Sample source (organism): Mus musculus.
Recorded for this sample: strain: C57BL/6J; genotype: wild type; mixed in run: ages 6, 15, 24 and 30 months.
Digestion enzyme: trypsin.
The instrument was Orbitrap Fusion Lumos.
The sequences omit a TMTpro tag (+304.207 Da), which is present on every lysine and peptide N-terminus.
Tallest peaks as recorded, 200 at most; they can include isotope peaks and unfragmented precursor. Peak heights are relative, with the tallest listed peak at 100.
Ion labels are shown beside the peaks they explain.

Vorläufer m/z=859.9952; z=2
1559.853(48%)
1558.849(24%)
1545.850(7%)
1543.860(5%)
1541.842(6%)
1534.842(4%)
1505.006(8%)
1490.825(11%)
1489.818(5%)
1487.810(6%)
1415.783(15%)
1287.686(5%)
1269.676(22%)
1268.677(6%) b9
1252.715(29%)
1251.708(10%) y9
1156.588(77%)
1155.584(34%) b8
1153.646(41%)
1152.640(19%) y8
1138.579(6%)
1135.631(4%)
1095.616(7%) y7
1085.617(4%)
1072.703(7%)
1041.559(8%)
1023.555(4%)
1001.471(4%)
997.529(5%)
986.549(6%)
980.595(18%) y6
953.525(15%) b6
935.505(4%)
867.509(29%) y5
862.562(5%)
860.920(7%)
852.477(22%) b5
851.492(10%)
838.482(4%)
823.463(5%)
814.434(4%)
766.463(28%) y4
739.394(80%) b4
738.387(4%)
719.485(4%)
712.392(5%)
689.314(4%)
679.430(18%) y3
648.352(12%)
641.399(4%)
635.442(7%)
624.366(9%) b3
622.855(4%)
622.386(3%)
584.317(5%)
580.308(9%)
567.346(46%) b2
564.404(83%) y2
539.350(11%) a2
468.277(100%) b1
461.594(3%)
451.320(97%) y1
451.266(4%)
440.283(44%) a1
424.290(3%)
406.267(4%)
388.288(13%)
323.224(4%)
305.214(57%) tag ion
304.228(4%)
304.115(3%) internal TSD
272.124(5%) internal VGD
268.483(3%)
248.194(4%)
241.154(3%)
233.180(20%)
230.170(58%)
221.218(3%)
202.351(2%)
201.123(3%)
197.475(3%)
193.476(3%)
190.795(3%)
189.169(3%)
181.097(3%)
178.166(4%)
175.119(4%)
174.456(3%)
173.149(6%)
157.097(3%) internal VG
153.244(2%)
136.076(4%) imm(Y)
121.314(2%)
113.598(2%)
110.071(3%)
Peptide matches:
* YVGDITSDIK [secure]
PTMs: only the fixed ones
Elemental formula: C65[13C]14H129N13[15N]4O24
Calculated mass: 1717.9747 Da
Precursor error: +0.6 ppm
Explained intensity: 54%
Bond coverage: 9 of 9
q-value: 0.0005
Source protein: Nebulin (Neb, A0A571BF58)
Residues: 5805-5814
Observed mass: 1717.976 Da
Residues whose order the peaks leave open: none